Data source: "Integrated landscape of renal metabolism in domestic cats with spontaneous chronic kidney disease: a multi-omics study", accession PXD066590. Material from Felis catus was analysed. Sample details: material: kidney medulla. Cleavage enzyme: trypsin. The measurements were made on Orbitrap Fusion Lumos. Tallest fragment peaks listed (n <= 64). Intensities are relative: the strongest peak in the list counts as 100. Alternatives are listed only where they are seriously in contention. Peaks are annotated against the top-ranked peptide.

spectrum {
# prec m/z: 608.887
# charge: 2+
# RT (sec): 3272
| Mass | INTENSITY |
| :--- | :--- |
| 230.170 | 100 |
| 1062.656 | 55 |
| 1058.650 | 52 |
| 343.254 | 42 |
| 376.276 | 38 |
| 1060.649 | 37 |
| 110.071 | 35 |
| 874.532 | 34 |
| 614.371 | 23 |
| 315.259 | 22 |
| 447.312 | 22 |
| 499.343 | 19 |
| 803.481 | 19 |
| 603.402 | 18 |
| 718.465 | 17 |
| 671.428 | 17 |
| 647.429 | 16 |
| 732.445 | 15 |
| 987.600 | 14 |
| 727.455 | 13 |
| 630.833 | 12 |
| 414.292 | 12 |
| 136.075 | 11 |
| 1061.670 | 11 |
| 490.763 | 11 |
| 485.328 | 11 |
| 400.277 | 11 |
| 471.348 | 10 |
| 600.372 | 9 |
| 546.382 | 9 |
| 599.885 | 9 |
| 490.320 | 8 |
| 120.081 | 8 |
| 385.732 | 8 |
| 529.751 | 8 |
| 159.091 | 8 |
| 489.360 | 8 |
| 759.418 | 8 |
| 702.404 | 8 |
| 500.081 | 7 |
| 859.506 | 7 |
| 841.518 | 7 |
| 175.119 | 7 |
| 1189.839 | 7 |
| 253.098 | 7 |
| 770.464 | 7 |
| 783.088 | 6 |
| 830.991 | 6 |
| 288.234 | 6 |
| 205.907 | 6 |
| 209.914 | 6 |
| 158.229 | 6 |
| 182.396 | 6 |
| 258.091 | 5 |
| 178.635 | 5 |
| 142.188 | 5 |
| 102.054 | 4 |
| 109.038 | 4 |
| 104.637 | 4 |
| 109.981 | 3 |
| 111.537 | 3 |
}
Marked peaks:
ion	m/z
E immonium	102.054
tag ion	230.170
a1	315.259
b1	343.254
y1	376.276
b2	414.292
b3	485.328
y2	490.320
prec-H2O 2+	599.885
prec-NH3 2+	600.372
y3	603.402
b4	614.371
b5	727.455
y4	732.445
y5	803.481
Potential peptides: {"(+229.16)-LAAELNK(+229.16)": "99%"}
Intensity explained: 38%
Bonds covered: 6 of 6
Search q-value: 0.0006
Observed mass: 1215.759 Da
Residues the ladder does not order: none
Probable second peptide in the scan: (+229.16)-LGVATVAK(+229.16), charge 2, m/z 608.91; its peaks: b2 400.277, y2 447.312, b3 499.343, y3 546.382, y4 647.429, b5 671.428, y5 718.465